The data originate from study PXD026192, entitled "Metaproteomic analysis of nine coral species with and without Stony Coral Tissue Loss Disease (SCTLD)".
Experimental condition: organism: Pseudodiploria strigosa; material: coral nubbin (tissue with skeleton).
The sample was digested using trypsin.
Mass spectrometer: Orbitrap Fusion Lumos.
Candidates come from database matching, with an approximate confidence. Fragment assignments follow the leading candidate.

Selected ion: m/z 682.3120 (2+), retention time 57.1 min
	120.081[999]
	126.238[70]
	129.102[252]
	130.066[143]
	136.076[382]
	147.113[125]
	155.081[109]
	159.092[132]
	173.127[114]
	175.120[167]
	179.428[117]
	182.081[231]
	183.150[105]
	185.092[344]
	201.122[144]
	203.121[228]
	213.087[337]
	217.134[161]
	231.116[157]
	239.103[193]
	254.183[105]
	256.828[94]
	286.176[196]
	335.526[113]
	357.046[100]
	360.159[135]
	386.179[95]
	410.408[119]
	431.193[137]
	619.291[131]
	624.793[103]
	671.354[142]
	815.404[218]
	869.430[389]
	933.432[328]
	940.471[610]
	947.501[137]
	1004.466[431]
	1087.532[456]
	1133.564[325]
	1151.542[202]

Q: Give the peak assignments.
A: 120.081 (immonium F), 136.076 (immonium Y), 182.081 (y1), 185.092 (a2), 213.087 (b2), 239.103 (y2), 360.159 (b3), 431.193 (b4), 624.793 (y10^2), 869.430 (y7-CH4SO), 933.432 (y7), 940.471 (y8-CH4SO), 1004.466 (y8), 1087.532 (y9-CH4SO), 1151.542 (y9)

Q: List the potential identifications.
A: DPFAM[Oxidation]RPFFGY [98%]

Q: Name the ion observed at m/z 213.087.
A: The ion b2 gives the peak at m/z 213.087; it corresponds to the first 2 residues (DP), charge 1+.